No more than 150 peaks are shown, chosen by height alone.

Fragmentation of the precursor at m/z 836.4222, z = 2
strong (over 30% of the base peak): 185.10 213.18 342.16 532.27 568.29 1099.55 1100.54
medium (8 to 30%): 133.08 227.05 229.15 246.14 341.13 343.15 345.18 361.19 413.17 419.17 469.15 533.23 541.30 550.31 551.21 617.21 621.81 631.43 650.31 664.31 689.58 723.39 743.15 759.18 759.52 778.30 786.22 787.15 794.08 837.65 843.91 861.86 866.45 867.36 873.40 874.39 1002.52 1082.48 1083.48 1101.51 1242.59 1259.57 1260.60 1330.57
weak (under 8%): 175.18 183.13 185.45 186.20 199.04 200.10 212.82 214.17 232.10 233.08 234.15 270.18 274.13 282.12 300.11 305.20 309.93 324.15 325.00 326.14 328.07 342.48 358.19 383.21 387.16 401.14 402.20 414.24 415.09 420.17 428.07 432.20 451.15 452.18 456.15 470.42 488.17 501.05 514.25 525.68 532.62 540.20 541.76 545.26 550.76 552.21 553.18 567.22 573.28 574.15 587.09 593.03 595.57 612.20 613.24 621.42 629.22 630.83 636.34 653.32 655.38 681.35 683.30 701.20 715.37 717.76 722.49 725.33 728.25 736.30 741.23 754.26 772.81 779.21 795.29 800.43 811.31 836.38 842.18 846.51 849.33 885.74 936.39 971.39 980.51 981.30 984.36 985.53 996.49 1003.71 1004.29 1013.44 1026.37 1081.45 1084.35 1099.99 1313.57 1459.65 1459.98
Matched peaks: {"1099.55": "y10", "185.10": "a2", "213.18": "b2", "532.27": "y5", "342.16": "b3", "1082.48": "y10-NH3", "631.43": "y6", "550.31": "y10²⁺", "1259.57": "y11", "1002.52": "y9", "419.17": "y4", "413.17": "b4", "1260.60": "y11 13C", "1083.48": "y10-NH3 13C", "873.40": "y8", "1242.59": "y11-NH3", "541.30": "y10-H2O²⁺", "759.52": "y7", "1330.57": "y12", "234.15": "y2", "545.26": "a5", "1459.65": "y13", "324.15": "b3-H2O", "402.20": "y4-NH3", "305.20": "y3", "573.28": "b5", "514.25": "y5-H2O", "1013.44": "a9", "1313.57": "y12-NH3", "401.14": "y4-H2O", "1003.71": "y9 13C", "420.17": "y4 13C"}
Peptide call: LVEAC[+57.0215]PENQVLNASK (prob. 0.99)
Modifications: carbamidomethylation on C5
Theoretical neutral mass: 1670.8298 Da
Share of listed intensity explained: 36%
Backbone bonds with an ion: 12 of 14
Source protein: Uncharacterized protein (Tery_3160, Q10ZN6)
Observed mass: 1670.830 Da

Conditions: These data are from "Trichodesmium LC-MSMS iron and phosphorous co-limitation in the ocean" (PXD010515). The material is from Trichodesmium erythraeum IMS101. Experimental condition: strain: IMS101. Protein cleavage by trypsin. The instrument used was Orbitrap Fusion. Fragments were measured at unit resolution, so match them within 0.5 m/z.